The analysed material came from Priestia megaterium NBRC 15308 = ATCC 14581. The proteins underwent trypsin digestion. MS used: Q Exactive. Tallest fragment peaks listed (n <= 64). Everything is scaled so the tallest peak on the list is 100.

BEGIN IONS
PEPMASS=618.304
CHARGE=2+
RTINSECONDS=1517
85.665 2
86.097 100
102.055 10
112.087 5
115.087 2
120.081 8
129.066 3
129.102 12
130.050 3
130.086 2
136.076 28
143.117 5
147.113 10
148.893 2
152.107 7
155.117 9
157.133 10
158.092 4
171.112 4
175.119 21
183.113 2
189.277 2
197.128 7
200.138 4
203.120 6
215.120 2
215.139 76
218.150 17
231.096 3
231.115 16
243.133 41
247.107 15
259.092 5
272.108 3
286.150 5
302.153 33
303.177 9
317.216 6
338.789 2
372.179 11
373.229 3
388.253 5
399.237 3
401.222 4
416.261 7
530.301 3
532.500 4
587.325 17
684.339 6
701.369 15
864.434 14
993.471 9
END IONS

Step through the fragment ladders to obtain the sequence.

Precursor m/z 618.304 at 2+ works out to 1234.593 Da neutral mass.

y series, C-terminal residue first, counted from water plus a proton (19.018):
y1 175.119: +156.101 = R
y2 303.177: +128.058 = Q
y3 416.261: +113.084 = L/I
y4 530.301: +114.040 = N
y5 587.325: +57.024 = G
y6 701.369: +114.044 = N
y7 864.434: +163.065 = Y
y8 993.471: +129.037 = E
Spacing between the final y ion and MH+: 242.13 = maybe E + L/I, or K + N; order not shown

Reading from the N-terminal end, the b series starts at a proton (1.007):
b2 243.133: +242.126 = maybe E + L/I, or K + N; order not shown
b3 372.179: +129.046 = E

Sequence with mass gaps: (242.126 Da)EYNGNLQR. Each L may be isoleucine.

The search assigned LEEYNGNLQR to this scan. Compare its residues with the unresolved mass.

LE accounts for the 242.126 gap (calc. 242.127).
Whole peptide: calculated 1234.594 Da, measured 1234.593.

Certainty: near certain
Matched peaks:
86.10 Imm-L/I
102.06 Imm-E
112.09 Imm-R-17
136.08 Imm-Y
158.09 y1-17
175.12 y1
215.14 a2
231.10 int. EE-28
243.13 b2
259.09 int. EE
286.15 y2-17
303.18 y2
372.18 b3
399.24 y3-17
416.26 y3
530.30 y4
587.33 y5
684.34 y6-17
701.37 y6
864.43 y7
993.47 y8